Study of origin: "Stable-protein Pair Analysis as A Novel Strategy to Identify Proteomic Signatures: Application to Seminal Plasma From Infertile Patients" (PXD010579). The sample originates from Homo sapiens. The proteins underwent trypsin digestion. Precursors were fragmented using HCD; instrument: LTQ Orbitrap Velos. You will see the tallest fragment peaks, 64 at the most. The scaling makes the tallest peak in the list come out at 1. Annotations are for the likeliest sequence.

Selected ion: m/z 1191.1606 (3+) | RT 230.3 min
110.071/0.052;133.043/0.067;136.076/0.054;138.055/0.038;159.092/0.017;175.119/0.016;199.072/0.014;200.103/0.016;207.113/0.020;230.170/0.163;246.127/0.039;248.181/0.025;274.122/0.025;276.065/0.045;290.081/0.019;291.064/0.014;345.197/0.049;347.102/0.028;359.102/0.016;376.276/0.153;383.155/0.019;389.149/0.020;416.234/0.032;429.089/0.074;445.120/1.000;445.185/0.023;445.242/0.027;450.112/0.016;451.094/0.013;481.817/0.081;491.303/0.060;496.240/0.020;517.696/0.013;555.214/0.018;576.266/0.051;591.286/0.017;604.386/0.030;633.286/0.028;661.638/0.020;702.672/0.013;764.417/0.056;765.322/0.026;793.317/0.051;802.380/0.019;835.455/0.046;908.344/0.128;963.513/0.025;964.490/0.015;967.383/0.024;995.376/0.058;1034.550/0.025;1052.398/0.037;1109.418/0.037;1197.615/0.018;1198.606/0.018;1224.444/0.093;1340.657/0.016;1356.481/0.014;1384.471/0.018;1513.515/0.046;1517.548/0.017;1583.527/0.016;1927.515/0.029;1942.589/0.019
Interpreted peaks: 133.043 -> imm(C(cam)) | 136.076 -> imm(Y) | 230.170 -> tag ion | 345.197 -> b1 | 347.102 -> int. C[+57.0215]DA | 376.276 -> y1 | 389.149 -> int. LC[+57.0215]D | 416.234 -> b2 | 450.112 -> int. C[+57.0215]EC[+57.0215] | 491.303 -> y2 | 576.266 -> b3 | 604.386 -> y3 | 633.286 -> b4 | 764.417 -> y4 | 765.322 -> a5 | 793.317 -> b5 | 835.455 -> y5 | 908.344 -> b6 | 963.513 -> y6 | 967.383 -> a7 | 995.376 -> b7 | 1034.550 -> y7 | 1052.398 -> b8 | 1109.418 -> b9 | 1197.615 -> y8 | 1224.444 -> b10 | 1356.481 -> a11 | 1384.471 -> b11 | 1513.515 -> b12
Candidate: [+229.1629]-DAC[+57.0215]GC[+57.0215]DSGGDC[+57.0215]EC[+57.0215]LC[+57.0215]DAVAAYAQAC[+57.0215]LDK[+229.1629] isolated at M+1 (uncertain)